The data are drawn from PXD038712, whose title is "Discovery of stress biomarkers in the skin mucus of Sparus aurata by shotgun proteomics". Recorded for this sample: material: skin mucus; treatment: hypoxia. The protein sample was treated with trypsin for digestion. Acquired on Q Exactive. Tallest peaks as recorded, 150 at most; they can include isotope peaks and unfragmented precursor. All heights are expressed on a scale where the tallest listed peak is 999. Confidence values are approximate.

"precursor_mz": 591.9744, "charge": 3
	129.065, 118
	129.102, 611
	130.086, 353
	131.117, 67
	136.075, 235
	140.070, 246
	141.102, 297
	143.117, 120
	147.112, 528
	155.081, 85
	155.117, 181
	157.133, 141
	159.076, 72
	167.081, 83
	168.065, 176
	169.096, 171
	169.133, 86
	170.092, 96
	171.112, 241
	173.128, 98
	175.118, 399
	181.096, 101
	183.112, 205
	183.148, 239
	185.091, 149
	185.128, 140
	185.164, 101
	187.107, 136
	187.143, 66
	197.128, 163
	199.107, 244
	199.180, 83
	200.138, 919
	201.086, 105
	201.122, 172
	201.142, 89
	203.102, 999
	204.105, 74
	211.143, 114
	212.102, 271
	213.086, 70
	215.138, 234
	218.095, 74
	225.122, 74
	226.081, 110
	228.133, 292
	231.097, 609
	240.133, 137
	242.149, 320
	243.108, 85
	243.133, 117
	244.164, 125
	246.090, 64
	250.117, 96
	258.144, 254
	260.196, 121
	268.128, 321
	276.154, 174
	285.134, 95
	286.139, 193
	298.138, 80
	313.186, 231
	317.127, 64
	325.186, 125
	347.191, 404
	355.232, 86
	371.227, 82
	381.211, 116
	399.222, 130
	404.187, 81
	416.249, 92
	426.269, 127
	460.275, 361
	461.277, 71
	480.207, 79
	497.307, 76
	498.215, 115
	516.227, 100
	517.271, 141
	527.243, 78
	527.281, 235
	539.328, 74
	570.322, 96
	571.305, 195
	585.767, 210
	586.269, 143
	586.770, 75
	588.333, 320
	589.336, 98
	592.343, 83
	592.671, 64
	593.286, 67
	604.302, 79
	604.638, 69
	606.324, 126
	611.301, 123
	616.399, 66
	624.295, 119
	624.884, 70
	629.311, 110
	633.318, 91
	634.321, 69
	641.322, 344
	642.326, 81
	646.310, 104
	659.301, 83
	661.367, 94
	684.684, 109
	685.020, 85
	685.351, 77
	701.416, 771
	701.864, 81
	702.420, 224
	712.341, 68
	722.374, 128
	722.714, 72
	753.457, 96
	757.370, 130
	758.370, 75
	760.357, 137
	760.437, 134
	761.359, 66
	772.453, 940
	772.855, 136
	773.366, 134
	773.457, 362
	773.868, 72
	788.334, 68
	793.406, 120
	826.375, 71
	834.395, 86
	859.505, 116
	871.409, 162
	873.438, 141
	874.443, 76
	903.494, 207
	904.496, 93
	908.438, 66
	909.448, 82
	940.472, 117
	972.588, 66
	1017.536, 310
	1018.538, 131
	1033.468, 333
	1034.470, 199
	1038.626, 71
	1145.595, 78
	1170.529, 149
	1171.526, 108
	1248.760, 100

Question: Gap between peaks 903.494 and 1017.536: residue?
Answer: A residue mass of 114.043, that of asparagine (N), matches the observed gap of 114.042.

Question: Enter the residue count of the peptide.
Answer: It has 16 residues.

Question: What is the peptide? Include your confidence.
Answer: TEPTSLQNMALQLAEK 0.99

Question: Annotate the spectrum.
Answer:
m/z 203.102: a2
m/z 772.453: y7
m/z 701.416: y6
m/z 129.102: y1-18
m/z 231.097: b2
m/z 147.112: y1
m/z 347.191: y3
m/z 773.457: y7 M+1
m/z 460.275: y4
m/z 130.086: y1-17
m/z 641.322: int. PTSLQN
m/z 268.128: int. PTS-18
m/z 588.333: y5
m/z 1017.536: y9
m/z 258.144: y2-18
m/z 527.281: int. PTSLQ
m/z 313.186: int. ALQ
m/z 702.420: y6 M+1
m/z 903.494: y8
m/z 571.305: y5-17
m/z 286.139: int. PTS
m/z 276.154: y2
m/z 871.409: b8
m/z 1018.538: y9 M+1
m/z 757.370: b7
m/z 399.222: int. PTSL
m/z 426.269: int. ALQL
m/z 611.301: b6-18
m/z 498.215: b5-18
m/z 629.311: b6
m/z 516.227: b5
m/z 589.336: y5 M+1
m/z 570.322: y5-18
m/z 904.496: y8 M+1
m/z 355.232: int. LQL
m/z 642.326: int. PTSLQN M+1
m/z 1145.595: y10
m/z 758.370: b7 M+1
m/z 204.105: a2 M+1
m/z 461.277: y4 M+1
m/z 213.086: b2-18
m/z 317.127: int. NMA
Further peaks fit a co-eluting peptide: NINLFHC(cam)LNELNDR, charge 3, m/z 591.29; its peaks: y1 175.118, b2 228.133, y3 404.187, y4 517.271, y5 646.310, y6 760.357, y7 873.438, y8 1033.468, y9 1170.529